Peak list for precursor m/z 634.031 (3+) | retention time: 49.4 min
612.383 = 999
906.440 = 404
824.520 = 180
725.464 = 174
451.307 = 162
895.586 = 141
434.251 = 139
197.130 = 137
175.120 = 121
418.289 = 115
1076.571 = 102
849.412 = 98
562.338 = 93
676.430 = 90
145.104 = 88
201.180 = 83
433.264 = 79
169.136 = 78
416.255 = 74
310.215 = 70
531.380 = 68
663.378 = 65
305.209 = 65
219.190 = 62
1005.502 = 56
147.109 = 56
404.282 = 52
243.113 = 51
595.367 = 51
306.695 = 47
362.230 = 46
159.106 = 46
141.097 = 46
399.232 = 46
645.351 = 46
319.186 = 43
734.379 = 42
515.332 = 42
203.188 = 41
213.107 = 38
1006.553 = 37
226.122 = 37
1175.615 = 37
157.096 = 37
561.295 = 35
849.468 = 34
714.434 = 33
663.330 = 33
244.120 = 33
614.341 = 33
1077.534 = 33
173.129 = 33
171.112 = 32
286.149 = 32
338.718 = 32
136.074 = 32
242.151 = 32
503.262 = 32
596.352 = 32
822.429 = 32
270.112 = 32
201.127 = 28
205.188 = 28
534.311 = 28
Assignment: [iTRAQ8plex]-EQTADGVAVIPVLQR
Assignment confidence: secure, 99%
Chemical formula: C76[13C]7H142N23[15N]O26 | Explained intensity: 56% | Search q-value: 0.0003 | Order taken from the database: Q2-D5, L13-Q14
Annotation: 175.12 = y_1 | 416.26 = y_3 | 515.33 = y_4 | 612.38 = y_5 | 306.70 = y_5(2+) | 725.46 = y_6 | 824.52 = y_7 | 895.59 = y_8 | 434.25 = b_1 | 849.41 = b_5 | 906.44 = b_6 | 1005.50 = b_7 | 1076.57 = b_8 | 1175.62 = b_9 | 286.15 = y_2-17 | 399.23 = y_3-17 | 595.37 = y_5-17 | 645.35 = b_3-18 | 534.31 = a_2 | 157.10 = internal-GV | 171.11 = internal-VA | 305.21 = intact tag

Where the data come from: Taxon: Homo sapiens. The sample: strain: Calu-3; material: cells. Digestion enzyme: trypsin. The peptides were measured on TripleTOF 5600.